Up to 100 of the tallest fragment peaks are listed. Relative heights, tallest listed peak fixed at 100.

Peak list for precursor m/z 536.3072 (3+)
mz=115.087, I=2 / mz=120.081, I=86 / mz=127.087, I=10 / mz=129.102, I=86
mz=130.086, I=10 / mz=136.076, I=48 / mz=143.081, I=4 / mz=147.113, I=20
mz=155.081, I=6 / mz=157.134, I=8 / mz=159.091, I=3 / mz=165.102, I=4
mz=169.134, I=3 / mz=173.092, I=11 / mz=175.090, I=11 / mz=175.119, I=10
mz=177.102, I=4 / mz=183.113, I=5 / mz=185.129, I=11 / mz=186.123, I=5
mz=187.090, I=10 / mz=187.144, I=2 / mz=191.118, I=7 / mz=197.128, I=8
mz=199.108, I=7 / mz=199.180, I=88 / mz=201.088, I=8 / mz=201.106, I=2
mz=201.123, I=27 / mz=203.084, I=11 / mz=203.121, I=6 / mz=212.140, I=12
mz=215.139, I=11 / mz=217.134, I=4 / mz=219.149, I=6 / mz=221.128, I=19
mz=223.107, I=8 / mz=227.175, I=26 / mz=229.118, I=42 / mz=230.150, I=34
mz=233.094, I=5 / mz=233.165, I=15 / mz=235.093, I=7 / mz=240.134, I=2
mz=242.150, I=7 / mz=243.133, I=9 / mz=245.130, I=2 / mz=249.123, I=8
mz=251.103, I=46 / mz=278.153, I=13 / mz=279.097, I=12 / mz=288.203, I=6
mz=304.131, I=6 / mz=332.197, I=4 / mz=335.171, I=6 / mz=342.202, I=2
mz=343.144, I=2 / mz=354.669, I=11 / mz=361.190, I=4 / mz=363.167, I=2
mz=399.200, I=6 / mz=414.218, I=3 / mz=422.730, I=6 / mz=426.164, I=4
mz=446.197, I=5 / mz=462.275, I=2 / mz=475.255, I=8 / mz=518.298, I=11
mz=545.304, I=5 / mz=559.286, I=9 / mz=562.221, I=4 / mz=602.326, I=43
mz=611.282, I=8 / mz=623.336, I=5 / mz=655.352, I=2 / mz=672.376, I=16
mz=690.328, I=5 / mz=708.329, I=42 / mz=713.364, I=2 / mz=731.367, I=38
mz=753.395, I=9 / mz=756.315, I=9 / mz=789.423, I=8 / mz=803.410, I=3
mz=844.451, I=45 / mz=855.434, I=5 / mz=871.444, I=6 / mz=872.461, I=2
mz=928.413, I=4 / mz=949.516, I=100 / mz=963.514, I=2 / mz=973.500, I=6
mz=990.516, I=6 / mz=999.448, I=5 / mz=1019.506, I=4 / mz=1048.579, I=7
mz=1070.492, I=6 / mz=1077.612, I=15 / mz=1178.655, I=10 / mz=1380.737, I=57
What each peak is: 129.102: y1-H2O, 130.086: y1-NH3, 136.076: immonium Y, 147.113: y1, 199.180: a2, 227.175: b2, 278.153: y2, 304.131: int AMT, 361.190: int MTK, 363.167: int YQA, 462.275: y4, 559.286: int PVYQA, 655.352: y11^2, 753.395: y6, 949.516: y8, 1077.612: y9, 1178.655: y10, 1380.737: y12
Match: LIAMTKPVYQAIMK (confident, 99%)
Formula: C74H127N17O18S2; Share of listed intensity explained: 37%; Bond coverage: 9 of 13; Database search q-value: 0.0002; Species: Nematostella vectensis; Stretches of unproven order: P7-V8, Y9-Q10, A11-I12

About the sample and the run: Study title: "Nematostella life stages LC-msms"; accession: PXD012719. The sample under study is from Nematostella vectensis. Protease used: trypsin. What were the spectra measured on? Q Exactive. The peak lists were processed by MaxQuant, which moves fragments of known charge to their 1+ m/z.